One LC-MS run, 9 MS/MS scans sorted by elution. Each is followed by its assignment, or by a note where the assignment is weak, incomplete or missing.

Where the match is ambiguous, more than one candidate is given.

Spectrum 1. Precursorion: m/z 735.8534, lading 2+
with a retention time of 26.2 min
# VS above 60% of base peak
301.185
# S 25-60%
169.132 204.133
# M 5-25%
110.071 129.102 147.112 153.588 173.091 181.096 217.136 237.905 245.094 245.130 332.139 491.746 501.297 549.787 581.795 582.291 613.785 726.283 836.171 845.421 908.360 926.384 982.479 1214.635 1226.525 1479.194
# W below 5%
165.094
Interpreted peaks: [(110.071, "immonium H"), (129.102, "y(1)-H2O"), (147.112, "y(1)"), (204.133, "y(2)"), (217.136, "a(2)"), (245.094, "internal-PM(+15.99)"), (245.130, "b(2)"), (301.185, "y(3)"), (491.746, "y(9)++"), (501.297, "y(5)"), (613.785, "y(11)++"), (726.283, "internal-PM(+15.99)HQTD"), (845.421, "y(8)"), (982.479, "y(9)")]
Candidates, best first:
- LMPM(+15.99)HQTDSLPGK (confidence 0.98)
Precursor mass error: -5.7 ppm; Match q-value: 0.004; Order taken from the database: L1-M2, P3-M4, Q6-D8, S9-L10

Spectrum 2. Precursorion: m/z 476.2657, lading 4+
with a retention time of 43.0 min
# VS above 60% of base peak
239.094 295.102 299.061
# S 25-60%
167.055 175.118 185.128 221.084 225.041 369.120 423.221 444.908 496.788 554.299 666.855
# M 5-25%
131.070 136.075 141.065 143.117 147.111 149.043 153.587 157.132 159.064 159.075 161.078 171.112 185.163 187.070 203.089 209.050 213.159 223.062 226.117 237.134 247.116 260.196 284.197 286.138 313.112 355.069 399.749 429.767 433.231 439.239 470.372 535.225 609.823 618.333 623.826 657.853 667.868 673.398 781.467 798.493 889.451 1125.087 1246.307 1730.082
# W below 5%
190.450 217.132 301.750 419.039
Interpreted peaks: [(159.075, "a(2)"), (175.118, "y(1)"), (187.070, "b(2)"), (284.197, "internal-VLA"), (286.138, "b(3)"), (399.749, "y(7)++"), (444.908, "y(12)+++"), (496.788, "y(9)++"), (535.225, "internal-PQDGH"), (554.299, "y(10)++"), (609.823, "y(11)-NH3++"), (618.333, "y(11)++"), (657.853, "y(12)-H2O++"), (666.855, "y(12)++"), (781.467, "y(7)-NH3"), (798.493, "y(7)")]
Candidates, best first:
- ADVLAVPQDGHPITVGRR as its M+1 isotope (confidence 0.90)
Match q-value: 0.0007; Order taken from the database: A1-D2, L4-V6, G10-H11, P12-R17

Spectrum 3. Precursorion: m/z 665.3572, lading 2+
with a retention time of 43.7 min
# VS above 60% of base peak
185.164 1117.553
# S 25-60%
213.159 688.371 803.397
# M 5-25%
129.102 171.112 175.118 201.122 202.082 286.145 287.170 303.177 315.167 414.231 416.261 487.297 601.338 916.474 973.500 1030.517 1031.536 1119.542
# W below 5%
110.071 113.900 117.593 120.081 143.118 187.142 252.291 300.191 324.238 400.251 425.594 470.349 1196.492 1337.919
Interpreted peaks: [(143.118, "internal-GL-CO"), (171.112, "internal-GL"), (175.118, "y(1)"), (185.164, "a(2)"), (201.122, "internal-LS"), (202.082, "internal-SN"), (213.159, "b(2)"), (300.191, "b(3)"), (303.177, "y(2)"), (315.167, "internal-LSGG"), (414.231, "b(5)"), (416.261, "y(3)"), (487.297, "y(4)"), (601.338, "y(5)"), (688.371, "y(6)"), (803.397, "y(7)"), (916.474, "y(8)"), (973.500, "y(9)"), (1030.517, "y(10)"), (1117.553, "y(11)")]
Candidates, best first:
- VLSGGLDSNALQR (confidence 0.99)
Precursor mass error: -3.7 ppm; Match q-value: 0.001; Order taken from the database: V1-L2

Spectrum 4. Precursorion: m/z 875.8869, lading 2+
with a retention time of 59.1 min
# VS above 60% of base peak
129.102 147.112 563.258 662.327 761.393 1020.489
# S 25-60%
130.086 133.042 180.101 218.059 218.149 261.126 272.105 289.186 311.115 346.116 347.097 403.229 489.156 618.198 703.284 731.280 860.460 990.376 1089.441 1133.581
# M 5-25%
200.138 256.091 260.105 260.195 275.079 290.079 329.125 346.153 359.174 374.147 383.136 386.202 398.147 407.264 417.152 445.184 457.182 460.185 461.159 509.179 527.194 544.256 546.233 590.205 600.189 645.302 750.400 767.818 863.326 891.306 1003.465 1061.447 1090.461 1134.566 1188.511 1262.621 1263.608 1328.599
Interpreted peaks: [(129.102, "y(1)-H2O"), (130.086, "y(1)-NH3"), (133.042, "immonium C(cam)"), (147.112, "y(1)"), (200.138, "y(2)-H2O"), (218.059, "internal-GC(+57.02)"), (218.149, "y(2)"), (260.105, "internal-C(+57.02)V"), (272.105, "b(2)"), (275.079, "internal-C(+57.02)N"), (289.186, "y(3)"), (290.079, "internal-C(+57.02)E"), (311.115, "b(3)-H2O"), (329.125, "b(3)"), (346.116, "internal-C(+57.02)NA"), (346.153, "internal-KGC(+57.02)"), (347.097, "internal-GC(+57.02)E"), (359.174, "internal-C(+57.02)VV"), (374.147, "internal-VC(+57.02)N"), (386.202, "y(4)-NH3"), (403.229, "y(4)"), (417.152, "internal-C(+57.02)NAA"), (445.184, "internal-VC(+57.02)NA"), (460.185, "internal-GC(+57.02)EL"), (461.159, "a(4)"), (489.156, "b(4)"), (546.233, "y(5)-NH3"), (563.258, "y(5)"), (590.205, "a(5)"), (600.189, "b(5)-H2O"), (618.198, "b(5)"), (645.302, "y(6)-NH3"), (662.327, "y(6)"), (703.284, "a(6)"), (731.280, "b(6)"), (761.393, "y(7)"), (860.460, "y(8)"), (891.306, "b(7)"), (990.376, "b(8)"), (1003.465, "y(9)-NH3"), (1020.489, "y(9)"), (1061.447, "a(9)"), (1089.441, "b(9)"), (1133.581, "y(10)"), (1188.511, "b(10)"), (1262.621, "y(11)")]
Candidates, best first:
- C(+39.99)KGC(+57.02)ELC(+57.02)VVVC(+57.02)NAAK (confidence 0.75)

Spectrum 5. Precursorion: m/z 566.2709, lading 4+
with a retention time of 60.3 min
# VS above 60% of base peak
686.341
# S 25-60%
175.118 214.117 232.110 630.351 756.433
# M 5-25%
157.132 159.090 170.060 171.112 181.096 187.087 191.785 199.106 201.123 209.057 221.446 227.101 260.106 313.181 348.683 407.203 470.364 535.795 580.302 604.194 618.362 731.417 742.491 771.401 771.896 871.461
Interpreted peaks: [(159.090, "immonium W"), (175.118, "y(1)"), (535.795, "y(9)++"), (630.351, "y(5)"), (686.341, "b(5)"), (731.417, "y(6)")]
Candidates, best first:
- GWKQWMDDGSPELTPETKR as its M+1 isotope (confidence 0.90)
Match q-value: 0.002; Order taken from the database: G1-W5, M6-S10, P11-L13, P15-K18

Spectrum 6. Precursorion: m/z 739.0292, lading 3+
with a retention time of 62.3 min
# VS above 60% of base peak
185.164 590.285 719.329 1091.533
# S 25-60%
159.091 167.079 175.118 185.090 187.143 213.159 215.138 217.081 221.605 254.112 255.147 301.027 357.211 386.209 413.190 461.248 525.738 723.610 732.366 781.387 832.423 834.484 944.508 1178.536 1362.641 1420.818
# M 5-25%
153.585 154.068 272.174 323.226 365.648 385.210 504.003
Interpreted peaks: [(159.091, "immonium W"), (175.118, "y(1)"), (187.143, "a(2)"), (215.138, "b(2)"), (385.210, "b(4)-H2O"), (386.209, "y(4)-H2O"), (461.248, "y(5)"), (590.285, "y(6)"), (719.329, "y(7)"), (832.423, "y(8)"), (1362.641, "y(12)")]
Candidates, best first:
- LTTSLQHAWTDQLEEGSAAR as its M+1 isotope (confidence 0.90)
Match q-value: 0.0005; Order taken from the database: L1-T2, T3-A8, W9-Q12, G16-A19

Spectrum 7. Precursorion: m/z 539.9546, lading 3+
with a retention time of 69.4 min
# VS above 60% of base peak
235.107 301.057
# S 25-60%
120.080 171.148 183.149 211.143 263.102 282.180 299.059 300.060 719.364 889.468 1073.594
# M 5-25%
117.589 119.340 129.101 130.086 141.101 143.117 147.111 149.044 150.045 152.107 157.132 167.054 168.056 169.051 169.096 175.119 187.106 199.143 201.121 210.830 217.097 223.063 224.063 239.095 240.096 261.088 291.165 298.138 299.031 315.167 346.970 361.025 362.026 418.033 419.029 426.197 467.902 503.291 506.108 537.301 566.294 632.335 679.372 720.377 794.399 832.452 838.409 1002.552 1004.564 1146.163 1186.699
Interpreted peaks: [(120.080, "immonium F"), (175.119, "y(1)"), (235.107, "a(2)"), (263.102, "b(2)"), (282.180, "internal-APL"), (503.291, "y(4)"), (537.301, "y(10)++"), (632.335, "y(5)"), (719.364, "y(6)"), (832.452, "y(7)"), (889.468, "y(8)"), (1002.552, "y(9)"), (1073.594, "y(10)")]
Candidates, best first:
- DFAPLALGISEEAKR as its M+1 isotope (confidence 0.90)
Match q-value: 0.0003; Order taken from the database: D1-F2, A3-L5, E12-K14

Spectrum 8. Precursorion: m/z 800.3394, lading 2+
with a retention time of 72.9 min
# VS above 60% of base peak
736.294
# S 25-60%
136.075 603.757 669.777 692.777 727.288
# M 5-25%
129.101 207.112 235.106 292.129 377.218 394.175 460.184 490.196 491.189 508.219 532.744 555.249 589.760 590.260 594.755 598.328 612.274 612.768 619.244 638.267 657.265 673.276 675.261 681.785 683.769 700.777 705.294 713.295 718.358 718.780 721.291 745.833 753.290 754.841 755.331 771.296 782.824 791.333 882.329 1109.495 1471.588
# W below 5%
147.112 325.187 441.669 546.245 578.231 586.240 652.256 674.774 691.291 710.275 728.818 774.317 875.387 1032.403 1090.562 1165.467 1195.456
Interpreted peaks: [(129.101, "y(1)-H2O"), (136.075, "immonium Y"), (147.112, "y(1)"), (207.112, "a(2)"), (235.106, "b(2)"), (292.129, "b(3)"), (325.187, "internal-PLN"), (394.175, "y(3)"), (490.196, "y(4)-H2O"), (491.189, "y(4)-NH3"), (508.219, "y(4)"), (674.774, "y(11)-NH3++"), (718.358, "y(6)"), (791.333, "parent-H2O++"), (882.329, "b(7)"), (1032.403, "y(8)"), (1195.456, "y(9)")]
Candidates, best first:
- AYGLYFEPLNC(+57.02)SK, carrying a calcium ion in place of two protons (+37.947 Da) at an undetermined site (confidence 0.75)

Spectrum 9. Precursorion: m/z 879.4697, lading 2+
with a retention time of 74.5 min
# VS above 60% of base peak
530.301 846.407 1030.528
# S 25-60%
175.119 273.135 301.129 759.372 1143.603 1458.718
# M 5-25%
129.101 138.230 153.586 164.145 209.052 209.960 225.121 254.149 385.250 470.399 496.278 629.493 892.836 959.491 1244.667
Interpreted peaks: [(175.119, "y(1)"), (225.121, "b(2)-H2O"), (496.278, "b(5)-H2O"), (530.301, "y(6)"), (759.372, "y(9)"), (846.407, "y(10)"), (959.491, "y(11)"), (1030.528, "y(12)"), (1143.603, "y(13)"), (1244.667, "y(14)")]
Candidates, best first:
- ELGLTTIALSGGN(+0.98)GGAVAR (confidence 0.90)
Precursor mass error: -4.0 ppm; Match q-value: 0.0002; Order taken from the database: E1-T5, G11-N13, G14-A18

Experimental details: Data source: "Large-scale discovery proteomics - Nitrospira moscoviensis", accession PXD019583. Sample from Nitrospira moscoviensis. Conditions of this sample: run type: fraction series; strain: M-1; genome: NZ_CP011801.1; material: cells; medium: NOB mineral salts medium with nitrite; setting: membrane bioreactor, steady state; extract: soluble protein fraction, high pH reversed-phase fractionated; fraction: high pH fraction 5. Enzyme used for proteolysis: trypsin. Measurements were performed with Q Exactive as the instrument.